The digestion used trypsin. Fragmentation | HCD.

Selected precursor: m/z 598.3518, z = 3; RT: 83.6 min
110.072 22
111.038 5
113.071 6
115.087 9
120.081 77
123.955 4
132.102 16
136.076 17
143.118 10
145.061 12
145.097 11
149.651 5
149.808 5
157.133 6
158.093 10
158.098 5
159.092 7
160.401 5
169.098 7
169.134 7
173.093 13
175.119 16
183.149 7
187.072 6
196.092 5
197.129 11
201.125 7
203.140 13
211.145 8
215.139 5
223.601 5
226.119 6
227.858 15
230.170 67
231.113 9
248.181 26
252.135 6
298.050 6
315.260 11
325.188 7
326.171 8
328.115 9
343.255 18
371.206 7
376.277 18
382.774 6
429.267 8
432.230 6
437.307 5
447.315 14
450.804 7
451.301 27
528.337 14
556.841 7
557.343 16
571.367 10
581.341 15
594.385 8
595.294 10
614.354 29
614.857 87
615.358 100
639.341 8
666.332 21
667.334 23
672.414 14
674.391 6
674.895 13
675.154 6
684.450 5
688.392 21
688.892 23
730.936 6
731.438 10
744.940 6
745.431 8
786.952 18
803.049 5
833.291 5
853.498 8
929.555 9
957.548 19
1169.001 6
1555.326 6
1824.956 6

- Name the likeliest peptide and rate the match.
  {"[TMT6plex]-IVELSGELEFAK[TMT6plex]": "99%"}

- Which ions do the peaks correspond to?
    376.277 y(1)+
  447.315 y(2)+
  594.385 y(3)+
  343.255 b(1)+
  571.367 b(3)+
  684.450 b(4)+
  957.548 b(7)+
  315.260 a(1)+
  929.555 a(7)+
  120.081 immonium F
  230.170 whole tag

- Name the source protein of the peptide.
  Large ribosomal subunit protein mL52 (mRpL52, Q7JWG9), residues 83 to 94.

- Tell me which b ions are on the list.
  b1, b3, b4 and b7.